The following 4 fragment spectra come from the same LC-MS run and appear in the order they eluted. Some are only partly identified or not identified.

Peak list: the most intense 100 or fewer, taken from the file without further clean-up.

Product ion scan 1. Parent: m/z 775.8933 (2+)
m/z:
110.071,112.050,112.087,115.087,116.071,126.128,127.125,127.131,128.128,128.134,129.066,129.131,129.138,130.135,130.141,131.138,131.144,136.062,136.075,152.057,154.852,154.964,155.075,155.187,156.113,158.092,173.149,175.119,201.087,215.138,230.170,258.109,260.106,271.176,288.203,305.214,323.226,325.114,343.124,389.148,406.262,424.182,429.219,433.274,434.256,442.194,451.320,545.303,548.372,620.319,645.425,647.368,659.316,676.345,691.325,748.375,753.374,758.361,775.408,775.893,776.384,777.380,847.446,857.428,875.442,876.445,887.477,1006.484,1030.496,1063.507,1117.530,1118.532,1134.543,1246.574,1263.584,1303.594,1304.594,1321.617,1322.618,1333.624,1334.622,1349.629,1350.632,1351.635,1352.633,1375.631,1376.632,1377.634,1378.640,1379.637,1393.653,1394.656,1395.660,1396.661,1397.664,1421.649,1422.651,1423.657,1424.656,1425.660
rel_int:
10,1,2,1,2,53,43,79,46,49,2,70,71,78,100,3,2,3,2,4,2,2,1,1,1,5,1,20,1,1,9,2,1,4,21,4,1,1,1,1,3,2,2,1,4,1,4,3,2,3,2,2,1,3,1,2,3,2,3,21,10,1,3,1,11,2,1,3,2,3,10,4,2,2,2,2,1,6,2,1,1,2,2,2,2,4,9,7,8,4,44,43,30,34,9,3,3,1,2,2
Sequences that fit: {"(tmtpro)-ESN(-nh3)GTVMGAELR": 0.70}
Fragment annotation:
112.087,imm(R-NH3)
126.128,reporter ion
127.125,reporter ion
127.131,reporter ion
128.128,reporter ion
128.134,reporter ion
129.131,reporter ion
129.138,reporter ion
130.135,reporter ion
130.141,reporter ion
131.138,reporter ion
131.144,reporter ion
158.092,y1-NH3
175.119,y1
258.109,internal-GAE
260.106,internal-MGA
271.176,y2-NH3
288.203,y2
305.214,cleaved tag
343.124,internal-SN(-nh3)GT
389.148,internal-MGAE
406.262,a1
434.256,b1
545.303,y5
659.316,y6-NH3
676.345,y6
758.361,b5-H2O
775.893,precursor(2+)
847.446,a6
857.428,b6-H2O
875.442,b6
876.445,b6 13C
1006.484,b7
1030.496,y10
1063.507,b8
1117.530,y11
1118.532,y11 13C
1134.543,b9
1263.584,b10

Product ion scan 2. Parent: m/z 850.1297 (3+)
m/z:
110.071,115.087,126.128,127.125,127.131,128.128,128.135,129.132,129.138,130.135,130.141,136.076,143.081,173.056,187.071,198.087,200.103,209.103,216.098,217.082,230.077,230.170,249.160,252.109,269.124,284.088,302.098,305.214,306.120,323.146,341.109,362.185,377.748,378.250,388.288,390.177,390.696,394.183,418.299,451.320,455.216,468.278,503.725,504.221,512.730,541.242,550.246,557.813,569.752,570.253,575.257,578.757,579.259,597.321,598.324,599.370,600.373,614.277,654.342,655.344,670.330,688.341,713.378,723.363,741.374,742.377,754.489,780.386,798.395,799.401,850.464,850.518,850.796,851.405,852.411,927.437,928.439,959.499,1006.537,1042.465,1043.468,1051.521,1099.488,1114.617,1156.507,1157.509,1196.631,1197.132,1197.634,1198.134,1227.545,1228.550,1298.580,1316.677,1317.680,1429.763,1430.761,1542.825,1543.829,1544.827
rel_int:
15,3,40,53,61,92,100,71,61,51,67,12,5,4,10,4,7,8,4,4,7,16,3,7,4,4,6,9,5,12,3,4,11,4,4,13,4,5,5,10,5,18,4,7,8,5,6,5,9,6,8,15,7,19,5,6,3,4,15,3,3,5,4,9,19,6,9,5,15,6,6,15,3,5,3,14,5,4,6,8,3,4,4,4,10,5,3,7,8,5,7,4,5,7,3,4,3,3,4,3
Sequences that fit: {"TDLEK(tmtpro)DIISDTSGDFRK(tmtpro)": 0.85}
Elemental formula: C98[13C]14H184N24[15N]4O38
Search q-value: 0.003
Fragment annotation:
126.128,reporter ion
127.125,reporter ion
127.131,reporter ion
128.128,reporter ion
128.135,reporter ion
129.132,reporter ion
129.138,reporter ion
130.135,reporter ion
130.141,reporter ion
217.082,b2
305.214,cleaved tag
377.748,y3(2+)
378.250,y3(2+) 13C
451.320,y1
557.813,y7(2+)
754.489,y3
1006.537,b6
1114.617,y7
1316.677,y9
1317.680,y9 13C
1429.763,y10
1430.761,y10 13C

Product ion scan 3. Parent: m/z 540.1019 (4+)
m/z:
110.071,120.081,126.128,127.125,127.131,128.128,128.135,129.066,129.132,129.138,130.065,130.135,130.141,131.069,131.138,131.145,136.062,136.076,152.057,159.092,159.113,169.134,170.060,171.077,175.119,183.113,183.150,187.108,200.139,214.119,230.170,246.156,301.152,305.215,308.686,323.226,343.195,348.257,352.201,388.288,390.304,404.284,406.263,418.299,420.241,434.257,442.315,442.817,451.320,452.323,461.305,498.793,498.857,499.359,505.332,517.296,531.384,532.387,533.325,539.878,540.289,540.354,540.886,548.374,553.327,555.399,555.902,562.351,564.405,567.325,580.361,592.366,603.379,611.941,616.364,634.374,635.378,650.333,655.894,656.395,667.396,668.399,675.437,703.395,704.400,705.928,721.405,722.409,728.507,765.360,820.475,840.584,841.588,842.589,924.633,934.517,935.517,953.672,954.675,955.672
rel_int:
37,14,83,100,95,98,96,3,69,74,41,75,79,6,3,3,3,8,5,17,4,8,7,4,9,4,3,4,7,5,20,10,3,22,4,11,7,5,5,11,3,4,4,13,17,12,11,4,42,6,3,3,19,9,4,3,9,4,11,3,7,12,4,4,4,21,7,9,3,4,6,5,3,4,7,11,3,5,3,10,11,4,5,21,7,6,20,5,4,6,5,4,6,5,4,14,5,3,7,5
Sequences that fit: {"(tmtpro)-DLTSVNILLK(tmtpro)K(tmtpro) via the M+1 peak": 0.99}
Elemental formula: C80[13C]21H177N17[15N]6O26
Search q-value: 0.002
Fragment annotation:
126.128,reporter ion
127.125,reporter ion
127.131,reporter ion
128.128,reporter ion
128.135,reporter ion
129.132,reporter ion
129.138,reporter ion
130.135,reporter ion
130.141,reporter ion
131.138,reporter ion
131.145,reporter ion
301.152,internal-SVN
305.215,cleaved tag
420.241,b1
442.315,y2(2+)
442.817,y2(2+) 13C
451.320,y1
452.323,y1 13C
498.857,y3(2+)
499.359,y3(2+) 13C
505.332,a2
533.325,b2
555.399,y4(2+)
555.902,y4(2+) 13C
611.941,y5(2+)
616.364,b3-H2O
634.374,b3
635.378,b3 13C
703.395,b4-H2O
704.400,b4-H2O 13C
721.405,b4
722.409,b4 13C
820.475,b5
934.517,b6
935.517,b6 13C

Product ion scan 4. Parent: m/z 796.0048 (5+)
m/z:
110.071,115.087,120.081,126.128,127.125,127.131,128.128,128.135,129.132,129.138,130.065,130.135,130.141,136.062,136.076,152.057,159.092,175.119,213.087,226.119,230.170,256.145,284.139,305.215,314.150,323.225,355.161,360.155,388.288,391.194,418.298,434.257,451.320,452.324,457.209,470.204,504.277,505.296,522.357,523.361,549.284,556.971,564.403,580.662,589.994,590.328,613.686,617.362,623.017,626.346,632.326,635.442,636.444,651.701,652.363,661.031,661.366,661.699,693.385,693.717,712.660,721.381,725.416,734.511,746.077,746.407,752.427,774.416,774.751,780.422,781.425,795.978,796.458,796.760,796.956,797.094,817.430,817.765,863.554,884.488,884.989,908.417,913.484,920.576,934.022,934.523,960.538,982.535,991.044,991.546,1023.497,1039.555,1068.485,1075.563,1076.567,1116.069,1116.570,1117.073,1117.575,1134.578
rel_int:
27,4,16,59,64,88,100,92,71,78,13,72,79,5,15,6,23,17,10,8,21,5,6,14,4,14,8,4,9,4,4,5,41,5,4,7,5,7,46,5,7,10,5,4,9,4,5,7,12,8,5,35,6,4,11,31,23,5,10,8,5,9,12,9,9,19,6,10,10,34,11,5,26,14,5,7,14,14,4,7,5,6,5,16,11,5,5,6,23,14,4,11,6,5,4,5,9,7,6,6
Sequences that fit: {"(tmtpro)-EDTEEHHLRDYFEEYGK(tmtpro)IDTIEIITDR via the M+1 peak": 0.99}
Elemental formula: C163[13C]14H270N40[15N]4O59
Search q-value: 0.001
Fragment annotation:
110.071,imm(H)
120.081,imm(F)
126.128,reporter ion
127.125,reporter ion
127.131,reporter ion
128.128,reporter ion
128.135,reporter ion
129.132,reporter ion
129.138,reporter ion
130.135,reporter ion
130.141,reporter ion
136.076,imm(Y)
175.119,y1
305.215,cleaved tag
391.194,y3
434.257,b1
504.277,y4
549.284,b2
617.362,y5
632.326,b3-H2O
746.407,y6
908.417,b5
960.538,y8
1075.563,y9
1076.567,y9 13C

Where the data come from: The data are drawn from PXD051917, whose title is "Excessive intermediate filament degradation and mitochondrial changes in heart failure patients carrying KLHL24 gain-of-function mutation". The origin of the sample is Homo sapiens. The proteins were cleaved with trypsin. Instrument: Orbitrap Exploris 480; fragmentation: HCD.